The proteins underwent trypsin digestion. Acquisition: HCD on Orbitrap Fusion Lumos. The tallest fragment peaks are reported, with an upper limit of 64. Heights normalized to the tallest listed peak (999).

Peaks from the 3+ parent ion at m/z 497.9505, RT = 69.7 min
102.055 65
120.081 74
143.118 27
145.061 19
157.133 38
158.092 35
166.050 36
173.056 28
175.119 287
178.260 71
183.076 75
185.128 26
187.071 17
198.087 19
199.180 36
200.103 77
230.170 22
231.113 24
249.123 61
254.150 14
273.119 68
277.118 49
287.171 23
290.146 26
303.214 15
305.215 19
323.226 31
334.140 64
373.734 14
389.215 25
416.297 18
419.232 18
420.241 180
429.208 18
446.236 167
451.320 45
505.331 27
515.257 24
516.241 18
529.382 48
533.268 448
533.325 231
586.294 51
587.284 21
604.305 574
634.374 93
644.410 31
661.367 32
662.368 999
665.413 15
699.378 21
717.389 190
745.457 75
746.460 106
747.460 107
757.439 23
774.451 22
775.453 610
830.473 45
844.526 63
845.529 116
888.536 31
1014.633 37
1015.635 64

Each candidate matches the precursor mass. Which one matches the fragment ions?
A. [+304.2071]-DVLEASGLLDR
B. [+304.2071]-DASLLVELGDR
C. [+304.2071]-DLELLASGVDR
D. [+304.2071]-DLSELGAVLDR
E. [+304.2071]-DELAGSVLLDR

(C)

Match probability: 99%
Labelled peaks: 102.055: Imm-E, 145.061: internal SG, 157.133: internal LA-CO, 158.092: y1-NH3, 175.119: y1, 185.128: internal LA, 273.119: y2-NH3, 290.146: y2, 305.215: tag ion, 389.215: y3, 420.241: b1, 429.208: y4-NH3, 446.236: y4, 505.331: a2, 515.257: y5-H2O, 516.241: y5-NH3, 533.268: y5, 533.325: b2, 586.294: y6-H2O, 587.284: y6-NH3, 604.305: y6, 634.374: a3, 662.368: b3, 699.378: y7-H2O, 717.389: y7, 747.460: a4, 757.439: b4-H2O, 775.453: b4, 830.473: y8, 888.536: b5